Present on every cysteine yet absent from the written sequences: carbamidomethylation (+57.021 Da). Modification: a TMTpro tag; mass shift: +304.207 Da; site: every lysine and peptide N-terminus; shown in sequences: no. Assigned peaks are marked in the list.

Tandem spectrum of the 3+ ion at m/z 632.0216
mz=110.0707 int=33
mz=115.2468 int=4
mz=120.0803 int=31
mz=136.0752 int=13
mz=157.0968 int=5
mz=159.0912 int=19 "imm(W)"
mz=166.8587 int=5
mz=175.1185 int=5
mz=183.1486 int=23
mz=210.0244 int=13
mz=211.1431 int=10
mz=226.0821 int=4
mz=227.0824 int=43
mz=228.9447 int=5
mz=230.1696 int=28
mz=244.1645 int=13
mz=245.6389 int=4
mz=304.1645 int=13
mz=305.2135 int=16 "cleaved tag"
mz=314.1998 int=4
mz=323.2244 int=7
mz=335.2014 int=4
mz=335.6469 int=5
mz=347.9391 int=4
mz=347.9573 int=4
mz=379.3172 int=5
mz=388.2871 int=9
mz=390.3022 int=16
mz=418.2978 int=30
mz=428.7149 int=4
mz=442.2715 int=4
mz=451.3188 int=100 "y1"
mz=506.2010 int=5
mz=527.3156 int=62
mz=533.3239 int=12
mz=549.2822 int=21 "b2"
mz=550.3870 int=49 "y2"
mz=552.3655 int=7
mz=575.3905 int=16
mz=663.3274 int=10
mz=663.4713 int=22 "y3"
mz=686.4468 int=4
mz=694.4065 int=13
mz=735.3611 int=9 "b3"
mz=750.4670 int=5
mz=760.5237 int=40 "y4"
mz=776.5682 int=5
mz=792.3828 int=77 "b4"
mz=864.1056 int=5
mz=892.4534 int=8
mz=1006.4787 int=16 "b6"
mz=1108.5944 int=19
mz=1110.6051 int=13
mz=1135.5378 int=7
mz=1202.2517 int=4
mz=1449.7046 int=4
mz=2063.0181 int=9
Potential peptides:
1. EDWGVDQPLVK, 0.99
PTMs: only the fixed ones; Molecular formula: C74[13C]14H138N16[15N]4O25; Calculated monoisotopic mass: 1893.0493 Da; Backbone bonds with an ion: 8 of 10; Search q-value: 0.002; Precursor neutral mass: 1893.043 Da; Order not fixed by the main ion series: E1-D2, V5-D6

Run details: For digestion, trypsin was used. Run on Orbitrap Exploris 480. The peak lists were processed by MaxQuant, which moves fragments of known charge to their 1+ m/z.